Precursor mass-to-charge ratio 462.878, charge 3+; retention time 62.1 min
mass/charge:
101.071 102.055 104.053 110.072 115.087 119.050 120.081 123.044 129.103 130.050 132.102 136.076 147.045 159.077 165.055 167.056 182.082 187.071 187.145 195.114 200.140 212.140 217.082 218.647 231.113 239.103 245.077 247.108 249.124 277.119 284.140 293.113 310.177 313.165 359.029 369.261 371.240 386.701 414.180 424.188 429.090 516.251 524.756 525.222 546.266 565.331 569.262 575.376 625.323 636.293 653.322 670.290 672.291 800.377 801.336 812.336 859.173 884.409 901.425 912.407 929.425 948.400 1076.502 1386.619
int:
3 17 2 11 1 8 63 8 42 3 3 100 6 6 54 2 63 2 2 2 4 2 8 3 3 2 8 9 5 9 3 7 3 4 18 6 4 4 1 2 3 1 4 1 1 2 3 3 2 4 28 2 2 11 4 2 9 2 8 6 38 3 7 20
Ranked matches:
* KMQQHFEFEY, 99%
Elemental formula: C64H87N15O18S | Calculated monoisotopic mass: 1385.6074 Da | Share of listed intensity explained: 60% | Cleavages seen: 6 of 9 | Organism: Homo sapiens | Observed mass: 1385.612 Da | Residues the ladder does not order: K1-Q4
Peak annotations: {"136.076": "Y immonium", "182.082": "y1+", "120.081": "F immonium", "929.425": "b7+", "653.322": "b5+", "1386.619": "precursor+", "102.055": "E immonium", "110.072": "H immonium", "800.377": "b6+", "277.119": "internal FE", "1076.502": "b8+", "293.113": "y2-H2O+", "912.407": "b7-NH3+", "249.124": "internal FE-CO", "636.293": "b5-NH3+", "101.071": "Q immonium", "625.323": "a5+", "104.053": "M immonium", "424.188": "internal FEF", "525.222": "internal MQQH", "516.251": "b4+"}

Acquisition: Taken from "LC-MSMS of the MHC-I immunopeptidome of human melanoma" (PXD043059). Material from Homo sapiens was analysed. Conditions of this sample: extract: MHC class I immunoprecipitated peptides. The peptides were not produced by a protease digestion step. Analysis was carried out on orbitrap.